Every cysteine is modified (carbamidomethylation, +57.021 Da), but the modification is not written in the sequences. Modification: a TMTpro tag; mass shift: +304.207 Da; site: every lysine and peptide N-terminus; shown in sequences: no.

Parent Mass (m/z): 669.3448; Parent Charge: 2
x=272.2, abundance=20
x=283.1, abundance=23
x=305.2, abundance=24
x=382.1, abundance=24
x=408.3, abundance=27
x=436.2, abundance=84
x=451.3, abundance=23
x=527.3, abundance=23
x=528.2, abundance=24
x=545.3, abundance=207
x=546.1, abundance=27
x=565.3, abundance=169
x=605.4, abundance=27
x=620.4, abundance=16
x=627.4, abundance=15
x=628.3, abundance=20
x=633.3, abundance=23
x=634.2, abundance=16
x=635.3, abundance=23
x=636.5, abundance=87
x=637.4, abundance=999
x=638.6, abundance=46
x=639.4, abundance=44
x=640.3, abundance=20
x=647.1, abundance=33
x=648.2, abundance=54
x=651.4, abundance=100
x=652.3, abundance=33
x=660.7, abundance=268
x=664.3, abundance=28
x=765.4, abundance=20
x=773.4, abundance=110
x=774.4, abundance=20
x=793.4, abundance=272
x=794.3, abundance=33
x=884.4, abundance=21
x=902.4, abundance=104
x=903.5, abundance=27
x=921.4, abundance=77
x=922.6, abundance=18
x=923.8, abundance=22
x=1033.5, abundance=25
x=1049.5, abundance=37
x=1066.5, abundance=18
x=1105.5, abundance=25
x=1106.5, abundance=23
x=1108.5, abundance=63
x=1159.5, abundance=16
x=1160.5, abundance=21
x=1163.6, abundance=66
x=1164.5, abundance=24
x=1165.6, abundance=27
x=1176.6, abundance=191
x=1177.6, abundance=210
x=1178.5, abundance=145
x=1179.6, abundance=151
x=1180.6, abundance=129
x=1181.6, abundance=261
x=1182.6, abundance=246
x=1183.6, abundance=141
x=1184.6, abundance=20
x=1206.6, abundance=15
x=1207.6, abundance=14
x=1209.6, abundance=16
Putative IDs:
  MEVEQQNR (99%)
Precursor mass error: +1.5 ppm
Explained intensity: 28%
Bond coverage: 7 of 7
Source protein: Unconventional myosin-XVIIIa (Myo18a, D3ZFD0)
Position in protein: 1387-1394
Taxon: Rattus norvegicus
Measured neutral mass: 1336.675 Da
Fragment assignments:
793.4,b4
545.3,y4
565.3,b2
773.4,y6
902.4,y7
636.5,a3
436.2,b1
921.4,b5
1163.6,b7
1049.5,b6
794.3,b4 M+1
664.3,b3
546.1,y4 M+1
408.3,a1
528.2,y4-NH3
1164.5,b7 M+1
527.3,y4-H2O
884.4,y7-H2O
272.2,y2-NH3
774.4,y6 M+1

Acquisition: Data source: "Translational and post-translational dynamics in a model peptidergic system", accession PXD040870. Taxonomy: Rattus norvegicus. Sample details: strain: Sprague Dawley; material: supraoptic nucleus (neuronal cell bodies); group: treatments mixed within TMT plex: control and 48 h water deprivation; fraction: 13. Protease: trypsin. MS instrument: Orbitrap Fusion Lumos | fragmentation: CID. Fragment masses are of low resolution, good to about 0.5 m/z.